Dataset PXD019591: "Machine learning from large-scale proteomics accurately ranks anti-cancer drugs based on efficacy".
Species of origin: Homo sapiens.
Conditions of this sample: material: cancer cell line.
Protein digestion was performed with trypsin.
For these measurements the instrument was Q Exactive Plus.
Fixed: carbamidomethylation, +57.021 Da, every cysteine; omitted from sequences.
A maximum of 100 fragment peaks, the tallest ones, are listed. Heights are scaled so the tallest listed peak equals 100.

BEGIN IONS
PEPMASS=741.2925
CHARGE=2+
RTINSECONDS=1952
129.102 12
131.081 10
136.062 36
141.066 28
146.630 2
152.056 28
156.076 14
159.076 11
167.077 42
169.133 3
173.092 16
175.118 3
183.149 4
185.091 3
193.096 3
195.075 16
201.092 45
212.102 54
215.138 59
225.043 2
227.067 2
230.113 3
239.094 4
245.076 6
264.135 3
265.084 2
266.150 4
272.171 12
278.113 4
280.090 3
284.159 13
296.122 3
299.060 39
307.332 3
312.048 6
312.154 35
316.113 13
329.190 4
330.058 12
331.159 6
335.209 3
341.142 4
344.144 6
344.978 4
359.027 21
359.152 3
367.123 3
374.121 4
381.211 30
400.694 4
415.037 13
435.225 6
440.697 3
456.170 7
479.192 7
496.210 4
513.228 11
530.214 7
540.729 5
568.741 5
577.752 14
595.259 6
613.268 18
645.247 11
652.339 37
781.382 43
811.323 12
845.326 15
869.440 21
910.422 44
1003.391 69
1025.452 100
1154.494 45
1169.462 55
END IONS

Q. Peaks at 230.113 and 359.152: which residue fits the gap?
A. Delta = 129.039; match: glutamate (E) (residue mass 129.043).

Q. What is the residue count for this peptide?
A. Peptide length = 13 residues.

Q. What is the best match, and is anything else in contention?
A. GTAEDEERDPS[+79.9663]PV
Match probability: 99%

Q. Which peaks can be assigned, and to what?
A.
ion	m/z
y9-H3PO4	1025.452
b9	1003.391
y2	215.138
b11-H3PO4	1169.462
b3-H2O	212.102
y10-H3PO4	1154.494
y8-H3PO4	910.422
y7-H3PO4	781.382
y6-H3PO4	652.339
y4-H3PO4	381.211
b2-H2O	141.066
y11-H3PO4++	613.268
internal-TA	173.092
y10-H3PO4++	577.752
y3-H3PO4	284.159
internal-AED	316.113
y9-H3PO4++	513.228
b2	159.076
a2	131.081
b5-H2O	456.170
y4	479.192
a4	331.159
internal-ED	245.076
b4-H2O	341.142
b4	359.152
b3	230.113
internal-ED-H2O	227.067

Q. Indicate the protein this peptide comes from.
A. GPALPP motifs-containing protein 1 (GPALPP1, Q8IXQ4), residues 18 to 30.

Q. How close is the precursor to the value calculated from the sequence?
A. Calculated m/z: 741.2932; error: -1.0 ppm.

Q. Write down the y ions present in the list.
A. y2 and y4.

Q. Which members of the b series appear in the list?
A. b2, b3, b4 and b9.